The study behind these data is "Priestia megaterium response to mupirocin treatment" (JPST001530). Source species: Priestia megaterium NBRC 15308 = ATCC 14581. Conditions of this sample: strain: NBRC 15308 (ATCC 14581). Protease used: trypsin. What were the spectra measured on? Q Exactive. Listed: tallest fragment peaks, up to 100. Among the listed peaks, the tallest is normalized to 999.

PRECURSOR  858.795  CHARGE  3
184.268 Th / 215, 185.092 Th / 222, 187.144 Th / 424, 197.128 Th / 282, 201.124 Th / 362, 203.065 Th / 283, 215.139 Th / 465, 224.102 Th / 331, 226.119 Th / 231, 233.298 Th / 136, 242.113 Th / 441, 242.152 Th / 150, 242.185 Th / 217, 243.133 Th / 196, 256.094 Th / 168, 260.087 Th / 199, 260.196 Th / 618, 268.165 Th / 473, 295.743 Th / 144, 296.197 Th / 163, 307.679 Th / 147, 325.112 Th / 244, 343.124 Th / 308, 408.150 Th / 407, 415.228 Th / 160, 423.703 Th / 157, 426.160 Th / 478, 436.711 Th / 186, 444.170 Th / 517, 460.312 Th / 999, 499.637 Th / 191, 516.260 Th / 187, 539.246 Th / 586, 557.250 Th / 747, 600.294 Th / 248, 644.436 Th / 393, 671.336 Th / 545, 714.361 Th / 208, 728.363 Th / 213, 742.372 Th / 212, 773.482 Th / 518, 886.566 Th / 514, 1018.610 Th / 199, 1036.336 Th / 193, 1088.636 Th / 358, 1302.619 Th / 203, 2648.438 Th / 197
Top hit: SDGTTILGADDKAGLAAMLEAITVLK 90%
Formula: C111H192N28O39S
Monoisotopic mass: 2573.3622 Da
Explained intensity: 40%
Bond coverage: 9 of 25
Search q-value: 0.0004
Protein: Peptidase M20/M25/M40 family protein (BG04_1342, A0A0B6ASG8)
What each peak is: 460.312 [y4], 557.250 [b6-H2O], 260.196 [y2], 773.482 [y7], 444.170 [b5-H2O], 886.566 [y8], 644.436 [y6], 1088.636 [y10], 343.124 [b4-H2O], 203.065 [b2], 242.185 [y2-H2O], 1302.619 [b14], 260.087 [b3], 242.152 [int(LGA)]